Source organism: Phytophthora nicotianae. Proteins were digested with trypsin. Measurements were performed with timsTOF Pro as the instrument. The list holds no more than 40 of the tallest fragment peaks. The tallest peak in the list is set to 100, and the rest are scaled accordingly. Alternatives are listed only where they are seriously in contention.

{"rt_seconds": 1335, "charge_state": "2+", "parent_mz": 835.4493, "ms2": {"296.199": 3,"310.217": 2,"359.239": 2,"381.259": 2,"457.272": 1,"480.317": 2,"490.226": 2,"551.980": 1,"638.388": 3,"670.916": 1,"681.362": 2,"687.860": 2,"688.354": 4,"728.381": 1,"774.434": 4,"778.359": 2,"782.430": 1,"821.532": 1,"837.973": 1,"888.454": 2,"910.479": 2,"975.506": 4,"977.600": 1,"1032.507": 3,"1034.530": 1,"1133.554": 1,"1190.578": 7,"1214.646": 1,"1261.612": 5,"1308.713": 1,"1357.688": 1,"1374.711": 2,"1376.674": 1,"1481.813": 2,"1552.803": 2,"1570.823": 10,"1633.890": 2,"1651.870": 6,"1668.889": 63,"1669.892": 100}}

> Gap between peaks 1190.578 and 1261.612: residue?
The distance between the peaks is 71.034, which fits the residue mass of alanine (A), 71.037.

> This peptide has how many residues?
It has 17 residues.

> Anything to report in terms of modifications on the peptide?
None.

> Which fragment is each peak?
359.24 is y3 +ALR, 888.45 is y8, 1032.51 is y10 +GS, 1133.55 is y11 +T, 1190.58 is y12 +G, 1261.61 is y13 +A, 1374.71 is y14 +I, 687.86 is y14^2, 1570.82 is y16 +PV, 296.20 is b3 +VPV, 480.32 is b5 +IA, 638.39 is b7 +GT, 782.43 is b9 +GS, 1357.69 is y14-NH3, 728.38 is y15-H2O^2, 1552.80 is y16-H2O, 1669.89 is p

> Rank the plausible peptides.
* VPVIAGTGSNNTAEALR (99%)